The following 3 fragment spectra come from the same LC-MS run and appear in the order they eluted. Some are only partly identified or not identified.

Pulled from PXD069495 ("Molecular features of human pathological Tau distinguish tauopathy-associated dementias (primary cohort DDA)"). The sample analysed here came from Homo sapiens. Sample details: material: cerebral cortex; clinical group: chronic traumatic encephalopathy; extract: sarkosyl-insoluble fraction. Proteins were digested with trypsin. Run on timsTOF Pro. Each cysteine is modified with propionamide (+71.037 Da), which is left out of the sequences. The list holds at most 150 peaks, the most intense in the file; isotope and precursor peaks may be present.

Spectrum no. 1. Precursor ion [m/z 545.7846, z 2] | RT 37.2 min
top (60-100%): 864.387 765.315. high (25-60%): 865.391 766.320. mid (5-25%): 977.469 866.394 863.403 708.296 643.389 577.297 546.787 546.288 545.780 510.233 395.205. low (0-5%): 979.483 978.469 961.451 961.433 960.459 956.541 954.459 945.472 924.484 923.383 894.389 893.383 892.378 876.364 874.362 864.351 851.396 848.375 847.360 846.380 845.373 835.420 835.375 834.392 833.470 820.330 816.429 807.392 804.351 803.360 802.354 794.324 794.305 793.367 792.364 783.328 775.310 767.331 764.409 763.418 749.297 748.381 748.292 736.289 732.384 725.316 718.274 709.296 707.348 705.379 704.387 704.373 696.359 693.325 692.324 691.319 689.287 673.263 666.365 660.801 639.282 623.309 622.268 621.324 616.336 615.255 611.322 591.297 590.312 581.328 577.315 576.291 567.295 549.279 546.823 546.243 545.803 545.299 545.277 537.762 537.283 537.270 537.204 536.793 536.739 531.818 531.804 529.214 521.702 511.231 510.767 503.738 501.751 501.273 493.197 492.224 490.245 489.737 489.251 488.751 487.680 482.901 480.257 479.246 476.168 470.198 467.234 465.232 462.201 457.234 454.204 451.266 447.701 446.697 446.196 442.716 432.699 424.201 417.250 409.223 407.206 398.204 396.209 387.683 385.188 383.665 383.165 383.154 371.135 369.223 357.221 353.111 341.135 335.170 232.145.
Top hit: LLVGS[Dehydrated]EDYGR - fair, 75%; or LLVGSE[Dehydrated]DYGR - speculative, 10%
These differ only in where the modification sits.
Ions assigned (top candidate): 232.15 = y2 | 395.21 = y3 | 510.23 = y4 | 639.28 = y5 | 708.30 = y6 | 765.32 = y7 | 383.17 = y7 2+ | 864.39 = y8 | 432.70 = y8 2+ | 977.47 = y9 | 581.33 = b6 | 696.36 = b7 | 492.22 = y4-H2O | 493.20 = y4-NH3 | 748.29 = y7-NH3 | 846.38 = y8-H2O | 847.36 = y8-NH3 | 960.46 = y9-NH3 | 537.27 = precursor-NH3 2+ | 545.78 = precursor 2+ | 383.67 = y7 2+ iso1 | 396.21 = y3 iso1 | 709.30 = y6 iso1 | 749.30 = y7-NH3 iso1 | 766.32 = y7 iso1 | 865.39 = y8 iso1 | 866.39 = y8 iso2 | 978.47 = y9 iso1

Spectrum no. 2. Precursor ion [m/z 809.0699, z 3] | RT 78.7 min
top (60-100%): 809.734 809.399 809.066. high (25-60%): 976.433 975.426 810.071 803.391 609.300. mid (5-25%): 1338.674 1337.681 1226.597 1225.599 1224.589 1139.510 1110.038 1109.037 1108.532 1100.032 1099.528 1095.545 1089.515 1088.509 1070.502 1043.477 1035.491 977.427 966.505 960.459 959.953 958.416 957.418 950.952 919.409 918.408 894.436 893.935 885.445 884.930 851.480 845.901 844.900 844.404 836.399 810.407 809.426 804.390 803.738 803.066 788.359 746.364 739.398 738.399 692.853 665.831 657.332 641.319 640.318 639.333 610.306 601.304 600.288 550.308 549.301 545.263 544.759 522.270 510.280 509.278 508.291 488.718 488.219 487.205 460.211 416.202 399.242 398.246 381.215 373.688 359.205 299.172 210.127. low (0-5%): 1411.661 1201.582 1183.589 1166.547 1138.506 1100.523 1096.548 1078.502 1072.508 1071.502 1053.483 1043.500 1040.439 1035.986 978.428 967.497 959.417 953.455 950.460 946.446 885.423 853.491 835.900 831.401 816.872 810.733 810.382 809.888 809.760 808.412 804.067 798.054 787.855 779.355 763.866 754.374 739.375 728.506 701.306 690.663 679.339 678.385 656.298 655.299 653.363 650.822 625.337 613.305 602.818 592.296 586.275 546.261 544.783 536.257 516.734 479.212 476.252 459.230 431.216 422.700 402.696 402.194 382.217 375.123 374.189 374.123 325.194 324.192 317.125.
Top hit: unknown

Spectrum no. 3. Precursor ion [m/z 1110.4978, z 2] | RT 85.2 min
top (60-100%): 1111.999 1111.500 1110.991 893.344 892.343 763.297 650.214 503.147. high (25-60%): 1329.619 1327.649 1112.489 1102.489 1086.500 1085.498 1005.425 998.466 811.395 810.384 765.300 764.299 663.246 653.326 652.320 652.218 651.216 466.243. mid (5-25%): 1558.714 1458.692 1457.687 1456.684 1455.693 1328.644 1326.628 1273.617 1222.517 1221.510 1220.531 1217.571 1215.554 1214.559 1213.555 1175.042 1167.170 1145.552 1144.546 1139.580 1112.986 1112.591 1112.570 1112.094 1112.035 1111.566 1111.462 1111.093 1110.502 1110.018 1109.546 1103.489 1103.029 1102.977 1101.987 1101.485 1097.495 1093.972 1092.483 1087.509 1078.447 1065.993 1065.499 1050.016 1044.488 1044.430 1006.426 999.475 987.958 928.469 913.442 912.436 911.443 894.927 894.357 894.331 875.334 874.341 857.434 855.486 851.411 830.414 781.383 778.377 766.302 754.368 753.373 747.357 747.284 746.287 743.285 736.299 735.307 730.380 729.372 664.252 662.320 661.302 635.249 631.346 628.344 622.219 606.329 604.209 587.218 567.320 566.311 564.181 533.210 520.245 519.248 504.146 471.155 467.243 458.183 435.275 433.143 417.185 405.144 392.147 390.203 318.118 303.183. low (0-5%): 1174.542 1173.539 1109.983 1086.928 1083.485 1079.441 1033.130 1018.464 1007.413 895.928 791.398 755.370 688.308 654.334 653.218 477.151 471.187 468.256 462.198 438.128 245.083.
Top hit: QMDEFIEIQ[Deamidated]SSTGTWYQR - good, 95%
Modified residues: deamidation on Q9 | Molecular formula: C97H142N24O34S | Monoisotopic mass: 2218.9841 Da | Share of listed intensity explained: 20% | Bonds covered: 11 of 17 | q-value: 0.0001 | Stretches of unproven order: Q1-I6, Q17-R18
Ions assigned: 303.18 = y2 | 466.24 = y3 | 652.32 = y4 | 753.37 = y5 | 810.38 = y6 | 911.44 = y7 | 998.47 = y8 | 1085.50 = y9 | 1214.56 = y10 | 1327.65 = y11 | 1456.68 = y12 | 1222.52 = b10 | 1101.49 = precursor-H2O 2+ | 1101.99 = precursor-NH3 2+ | 1110.50 = precursor 2+ | 467.24 = y3 iso1 | 999.48 = y8 iso1 | 1086.50 = y9 iso1 | 1087.51 = y9 iso2 | 1102.49 = precursor-NH3 2+ iso1 | 1215.55 = y10 iso1 | 1328.64 = y11 iso1 | 1457.69 = y12 iso1 | 1458.69 = y12 iso2